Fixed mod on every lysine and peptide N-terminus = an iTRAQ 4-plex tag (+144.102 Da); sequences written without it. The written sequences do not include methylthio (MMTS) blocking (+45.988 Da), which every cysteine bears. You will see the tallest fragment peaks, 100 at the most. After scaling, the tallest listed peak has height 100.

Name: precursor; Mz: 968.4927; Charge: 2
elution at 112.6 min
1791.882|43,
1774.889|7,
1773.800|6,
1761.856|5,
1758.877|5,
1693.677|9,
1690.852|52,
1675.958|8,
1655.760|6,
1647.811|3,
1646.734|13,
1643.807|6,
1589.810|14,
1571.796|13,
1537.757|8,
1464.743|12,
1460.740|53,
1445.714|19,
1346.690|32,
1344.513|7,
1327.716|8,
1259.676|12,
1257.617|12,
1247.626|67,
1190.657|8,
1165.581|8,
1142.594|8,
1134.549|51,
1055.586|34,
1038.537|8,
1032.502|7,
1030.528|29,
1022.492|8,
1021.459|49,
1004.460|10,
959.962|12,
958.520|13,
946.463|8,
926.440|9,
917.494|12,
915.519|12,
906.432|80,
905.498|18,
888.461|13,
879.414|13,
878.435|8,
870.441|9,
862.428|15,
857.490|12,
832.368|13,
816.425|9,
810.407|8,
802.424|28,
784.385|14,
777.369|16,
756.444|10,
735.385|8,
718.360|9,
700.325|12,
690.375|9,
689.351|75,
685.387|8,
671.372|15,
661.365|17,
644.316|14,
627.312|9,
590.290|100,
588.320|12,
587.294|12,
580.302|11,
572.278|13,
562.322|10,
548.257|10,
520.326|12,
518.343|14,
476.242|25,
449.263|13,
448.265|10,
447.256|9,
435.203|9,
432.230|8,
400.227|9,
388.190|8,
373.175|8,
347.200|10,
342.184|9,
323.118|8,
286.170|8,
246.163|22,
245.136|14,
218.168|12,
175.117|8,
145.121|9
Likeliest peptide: TTENVLLDETQLMER
ID confidence: 99%
PTMs: only the fixed ones
Formula: C78[13C]3H138N21[15N]O30S
Calculated mass: 1934.9741 Da
Error: -1.7 ppm
Backbone bonds with an ion: 10 of 14
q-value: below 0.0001
Species: Acidithiobacillus ferrooxidans
Measured neutral mass: 1934.971 Da
Fragment annotation: 175.117 is y1; 435.203 is y3; 906.432 is y7; 1021.459 is y8; 1134.549 is y9; 1247.626 is y10; 1346.690 is y11; 1460.740 is y12; 1589.810 is y13; 1690.852 is y14; 347.200 is b2; 476.242 is b3; 590.290 is b4; 689.351 is b5; 915.519 is b7; 1761.856 is b14; 1571.796 is y13-H2O; 572.278 is b4-H2O; 661.365 is a5

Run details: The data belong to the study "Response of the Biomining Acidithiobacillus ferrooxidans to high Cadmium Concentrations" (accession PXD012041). Organism(s): Acidithiobacillus ferrooxidans ATCC 53993. Digestion enzyme: trypsin. Instrument of acquisition: TripleTOF 5600.